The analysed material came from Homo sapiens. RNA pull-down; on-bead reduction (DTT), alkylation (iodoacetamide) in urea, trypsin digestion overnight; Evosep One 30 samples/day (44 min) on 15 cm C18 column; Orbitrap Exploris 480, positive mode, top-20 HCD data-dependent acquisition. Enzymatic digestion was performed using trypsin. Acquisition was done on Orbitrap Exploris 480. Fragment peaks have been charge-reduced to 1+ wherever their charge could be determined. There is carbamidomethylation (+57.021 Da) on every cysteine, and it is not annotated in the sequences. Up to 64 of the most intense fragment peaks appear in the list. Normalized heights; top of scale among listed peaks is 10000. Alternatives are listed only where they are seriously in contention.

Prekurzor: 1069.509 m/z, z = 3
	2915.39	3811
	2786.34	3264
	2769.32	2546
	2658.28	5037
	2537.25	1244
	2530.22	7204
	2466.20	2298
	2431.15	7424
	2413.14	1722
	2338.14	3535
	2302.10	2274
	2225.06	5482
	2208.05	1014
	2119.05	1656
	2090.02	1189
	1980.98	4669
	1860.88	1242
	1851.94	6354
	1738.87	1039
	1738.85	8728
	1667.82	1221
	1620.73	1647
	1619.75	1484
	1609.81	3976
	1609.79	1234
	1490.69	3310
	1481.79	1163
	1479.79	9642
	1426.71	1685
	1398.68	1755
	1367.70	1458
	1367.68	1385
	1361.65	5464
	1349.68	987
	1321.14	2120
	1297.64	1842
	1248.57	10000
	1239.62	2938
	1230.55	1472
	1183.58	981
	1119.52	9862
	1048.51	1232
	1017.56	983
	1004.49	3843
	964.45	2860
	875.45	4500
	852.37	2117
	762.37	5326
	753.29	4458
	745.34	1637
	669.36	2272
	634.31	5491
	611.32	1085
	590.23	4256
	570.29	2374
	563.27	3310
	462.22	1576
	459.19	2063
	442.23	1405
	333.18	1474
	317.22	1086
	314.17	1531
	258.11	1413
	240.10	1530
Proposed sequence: unassigned
Measured neutral mass: 3205.505 Da